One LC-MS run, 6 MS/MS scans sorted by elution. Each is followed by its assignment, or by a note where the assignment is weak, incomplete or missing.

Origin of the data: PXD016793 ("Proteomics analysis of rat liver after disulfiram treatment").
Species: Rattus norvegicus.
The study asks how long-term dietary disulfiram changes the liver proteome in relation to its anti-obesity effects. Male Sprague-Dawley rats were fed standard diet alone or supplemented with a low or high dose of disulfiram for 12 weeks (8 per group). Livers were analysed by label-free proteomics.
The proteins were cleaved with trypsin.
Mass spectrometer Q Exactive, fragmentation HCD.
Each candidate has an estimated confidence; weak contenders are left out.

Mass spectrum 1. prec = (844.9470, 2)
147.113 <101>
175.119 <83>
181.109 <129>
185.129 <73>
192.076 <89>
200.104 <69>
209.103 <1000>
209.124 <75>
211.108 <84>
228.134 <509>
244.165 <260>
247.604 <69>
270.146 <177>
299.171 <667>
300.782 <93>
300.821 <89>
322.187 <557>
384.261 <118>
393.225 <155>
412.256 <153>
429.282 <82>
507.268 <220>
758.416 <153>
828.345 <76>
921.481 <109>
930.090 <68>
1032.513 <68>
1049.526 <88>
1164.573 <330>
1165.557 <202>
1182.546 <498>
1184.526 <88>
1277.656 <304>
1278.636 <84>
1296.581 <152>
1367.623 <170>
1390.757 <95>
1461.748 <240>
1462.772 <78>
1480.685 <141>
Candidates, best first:
1) VQALLDQYNSQK(+57.02)PK - probable, 90%
Cleavages seen: 10 of 13 | Taxon: Rattus norvegicus
Ions assigned: y(1) at 147.113, int. AL at 185.129, int. QA at 200.104, b(2)-NH3 at 211.108, b(2) at 228.134, y(2) at 244.165, b(3) at 299.171, a(4) at 384.261, b(4) at 412.256, y(3) at 429.282, y(6) at 758.416, y(7) at 921.481, y(8)-NH3 at 1032.513, y(8) at 1049.526, y(9) at 1164.573, y(10) at 1277.656

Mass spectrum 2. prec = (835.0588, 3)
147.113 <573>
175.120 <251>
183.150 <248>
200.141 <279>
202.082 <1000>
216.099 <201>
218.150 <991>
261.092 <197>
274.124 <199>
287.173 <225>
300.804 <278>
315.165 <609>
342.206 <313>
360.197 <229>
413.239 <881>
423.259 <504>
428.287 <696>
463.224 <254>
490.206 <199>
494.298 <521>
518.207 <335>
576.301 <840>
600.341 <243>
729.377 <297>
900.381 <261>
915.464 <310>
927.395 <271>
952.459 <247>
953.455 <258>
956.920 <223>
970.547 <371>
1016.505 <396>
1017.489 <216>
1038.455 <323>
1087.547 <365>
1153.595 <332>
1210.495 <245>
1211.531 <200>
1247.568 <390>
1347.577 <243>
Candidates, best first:
1) (-18.01)-EWGYASHNGPEHWHELYPIAK - unlikely, 30%
Ions assigned: y(1) at 147.113, y(2)-H2O at 200.141, y(2) at 218.150, y(4) at 428.287, b(4) at 518.207, b(15) 2+ at 900.381, b(8) at 927.395, b(16) 2+ at 956.920, y(8) at 970.547, b(17) 2+ at 1038.455, b(11) at 1210.495, b(12) at 1347.577

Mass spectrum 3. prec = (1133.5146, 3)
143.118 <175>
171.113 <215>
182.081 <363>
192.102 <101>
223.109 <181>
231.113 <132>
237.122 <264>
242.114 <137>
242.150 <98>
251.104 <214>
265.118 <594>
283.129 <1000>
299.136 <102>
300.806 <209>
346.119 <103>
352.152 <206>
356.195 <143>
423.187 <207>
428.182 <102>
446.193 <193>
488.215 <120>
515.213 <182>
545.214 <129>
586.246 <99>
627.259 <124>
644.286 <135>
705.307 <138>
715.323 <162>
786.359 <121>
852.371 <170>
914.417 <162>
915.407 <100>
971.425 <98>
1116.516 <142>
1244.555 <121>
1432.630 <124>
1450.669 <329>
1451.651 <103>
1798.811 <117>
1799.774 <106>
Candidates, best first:
1) AVANC(+57.02)QAAQGQYVHTGSSGAASTQSLFTASYTY isolated at M+1 - possible, 45%
2) AVANC(+57.02)QAAQGQYVHTGSSGAASTQ(+0.98)SLFTASYTY - unlikely, 15%
3) AVANC(+57.02)QAAQGQ(+0.98)YVHTGSSGAASTQSLFTASYTY - unlikely, 15%
Ions assigned (best match): a(2) at 143.118, b(2) at 171.113, y(1) at 182.081, int. SY-CO at 223.109, b(3) at 242.150, int. SY at 251.104, y(2)-H2O at 265.118, y(2) at 283.129, int. ANC(+57.02) at 346.119, int. SYT at 352.152, b(4) at 356.195, int. TASY at 423.187, y(3)-H2O at 428.182, y(3) at 446.193, y(4)-H2O at 515.213, y(5)-H2O at 586.246, b(6)-NH3 at 627.259, b(6) at 644.286, y(6) at 705.307, b(7) at 715.323, b(8) at 786.359, y(7) at 852.371, b(9) at 914.417, b(10) at 971.425, b(12)-H2O at 1244.555, y(18) at 1798.811

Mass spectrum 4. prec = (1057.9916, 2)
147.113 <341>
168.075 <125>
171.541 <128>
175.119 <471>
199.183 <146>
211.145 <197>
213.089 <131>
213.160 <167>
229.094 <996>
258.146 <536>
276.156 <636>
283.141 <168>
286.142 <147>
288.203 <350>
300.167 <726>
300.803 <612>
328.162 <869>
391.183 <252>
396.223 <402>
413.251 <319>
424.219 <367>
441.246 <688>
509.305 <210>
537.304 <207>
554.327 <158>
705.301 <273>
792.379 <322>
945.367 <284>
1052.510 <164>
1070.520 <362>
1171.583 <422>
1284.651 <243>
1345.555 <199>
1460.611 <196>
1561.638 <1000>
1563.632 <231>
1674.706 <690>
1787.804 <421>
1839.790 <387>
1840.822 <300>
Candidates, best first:
1) GGNVLITDTWISMGQEDEK and a sodium ion in place of a proton (+21.982 Da), position not fixed by the fragments - probable, 90%
Taxon: Rattus norvegicus
Ions assigned: y(1) at 147.113, int. VL at 213.160, b(3) at 229.094, y(2)-H2O at 258.146, y(2) at 276.156, a(4) at 300.167, b(4) at 328.162, y(3) at 391.183, a(5) at 413.251, b(5)-NH3 at 424.219, b(5) at 441.246, b(6)-NH3 at 537.304, b(6) at 554.327, y(8) at 945.367, y(11) at 1345.555, y(12) at 1460.611, y(13) at 1561.638, y(14) at 1674.706, y(15) at 1787.804, b(17) at 1839.790

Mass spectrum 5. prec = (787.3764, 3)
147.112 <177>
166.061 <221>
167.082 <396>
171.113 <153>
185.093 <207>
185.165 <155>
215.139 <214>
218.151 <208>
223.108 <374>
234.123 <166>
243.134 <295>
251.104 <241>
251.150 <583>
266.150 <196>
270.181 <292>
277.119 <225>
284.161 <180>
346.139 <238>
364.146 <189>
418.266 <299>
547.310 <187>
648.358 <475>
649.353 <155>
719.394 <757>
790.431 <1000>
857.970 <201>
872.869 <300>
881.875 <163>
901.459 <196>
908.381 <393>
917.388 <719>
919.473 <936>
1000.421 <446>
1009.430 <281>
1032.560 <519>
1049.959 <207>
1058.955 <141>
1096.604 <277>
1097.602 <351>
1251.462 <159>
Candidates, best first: no reliable match

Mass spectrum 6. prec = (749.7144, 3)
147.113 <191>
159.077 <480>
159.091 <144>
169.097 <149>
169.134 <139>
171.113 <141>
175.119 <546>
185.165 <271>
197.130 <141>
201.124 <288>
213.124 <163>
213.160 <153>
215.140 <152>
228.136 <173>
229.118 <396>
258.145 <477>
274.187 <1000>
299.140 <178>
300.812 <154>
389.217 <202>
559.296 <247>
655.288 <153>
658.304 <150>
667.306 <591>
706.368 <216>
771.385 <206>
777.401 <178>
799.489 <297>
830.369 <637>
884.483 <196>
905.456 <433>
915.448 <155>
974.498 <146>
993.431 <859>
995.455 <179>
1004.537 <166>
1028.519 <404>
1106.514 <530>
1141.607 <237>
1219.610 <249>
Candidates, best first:
1) SAVLEDDK(+57.02)LLLYYYDDVR - possible, 55%
2) SAVLE(+57.02)DDKLLLYYYDDVR - unlikely, 5%
3) SAVLED(+57.02)DKLLLYYYDDVR - unlikely, 5%
4) SAVLEDD(+57.02)KLLLYYYDDVR - unlikely, 5%
Localization is not certain.
Ions assigned (best match): b(2) at 159.077, int. AV at 171.113, y(1) at 175.119, int. VL-CO at 185.165, int. VL at 213.160, b(3) at 258.145, y(2) at 274.187, y(3) at 389.217, y(5) at 667.306, y(6) at 830.369, b(8) at 915.448, y(7) at 993.431, b(9) at 1028.519, y(8) at 1106.514, b(10) at 1141.607, y(9) at 1219.610